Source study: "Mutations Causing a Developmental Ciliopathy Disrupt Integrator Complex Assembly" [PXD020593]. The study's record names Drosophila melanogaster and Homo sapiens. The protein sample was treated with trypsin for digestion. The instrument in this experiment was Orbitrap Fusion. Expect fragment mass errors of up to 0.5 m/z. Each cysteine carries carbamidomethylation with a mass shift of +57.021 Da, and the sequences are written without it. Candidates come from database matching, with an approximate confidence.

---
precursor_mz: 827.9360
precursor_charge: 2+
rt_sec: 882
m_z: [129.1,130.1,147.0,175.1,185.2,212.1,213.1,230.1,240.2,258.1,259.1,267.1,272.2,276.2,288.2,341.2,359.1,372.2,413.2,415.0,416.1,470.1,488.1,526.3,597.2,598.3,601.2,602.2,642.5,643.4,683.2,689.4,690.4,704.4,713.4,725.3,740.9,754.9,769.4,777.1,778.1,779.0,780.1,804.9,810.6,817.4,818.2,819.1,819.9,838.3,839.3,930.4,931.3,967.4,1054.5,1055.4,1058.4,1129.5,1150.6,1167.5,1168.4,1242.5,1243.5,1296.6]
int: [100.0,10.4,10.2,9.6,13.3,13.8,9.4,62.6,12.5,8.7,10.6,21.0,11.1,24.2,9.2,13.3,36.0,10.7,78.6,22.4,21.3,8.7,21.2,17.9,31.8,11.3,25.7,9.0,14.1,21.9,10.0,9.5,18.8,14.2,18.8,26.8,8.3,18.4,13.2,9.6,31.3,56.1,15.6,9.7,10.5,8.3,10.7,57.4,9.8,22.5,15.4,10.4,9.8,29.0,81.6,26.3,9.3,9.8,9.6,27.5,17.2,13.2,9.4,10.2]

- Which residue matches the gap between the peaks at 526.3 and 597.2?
  The separation is 70.9, consistent with alanine (A) at residue mass 71.0.

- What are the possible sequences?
  1) TKEELSELQAIHEK (prob. 99%)

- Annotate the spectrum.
  129.1,y(1)-H2O
147.0,y(1)
212.1,b(2)-H2O
230.1,b(2)
258.1,y(2)-H2O
259.1,y(2)-NH3
276.2,y(2)
341.2,b(3)-H2O
359.1,b(3)
413.2,y(3)
470.1,b(4)-H2O
488.1,b(4)
526.3,y(4)
597.2,y(5)
598.3,y(5) isotope
601.2,b(5)
602.2,b(5) isotope
713.4,y(12)^2
725.3,y(6)
817.4,b(7)
819.1,precursor-H2O^2
838.3,y(7)
839.3,y(7) isotope
930.4,b(8)
967.4,y(8)
1054.5,y(9)
1055.4,y(9) isotope
1058.4,b(9)
1129.5,b(10)
1150.6,y(10)-NH3
1167.5,y(10)
1168.4,y(10) isotope
1242.5,b(11)
1243.5,b(11) isotope
1296.6,y(11)

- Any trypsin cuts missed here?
  Yes, 1; the enzyme did not cut after K2.

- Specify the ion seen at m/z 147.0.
  mz=147.0; ion=y(1); description=the last residue (K), charge 1+

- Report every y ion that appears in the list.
  y1, y2, y3, y4, y5, y6, y7, y8, y9, y10, y11 and y12.

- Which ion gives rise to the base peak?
  Ion y(1)-H2O is the peak at m/z 129.1: the last residue (K), charge 1+ after loss of water.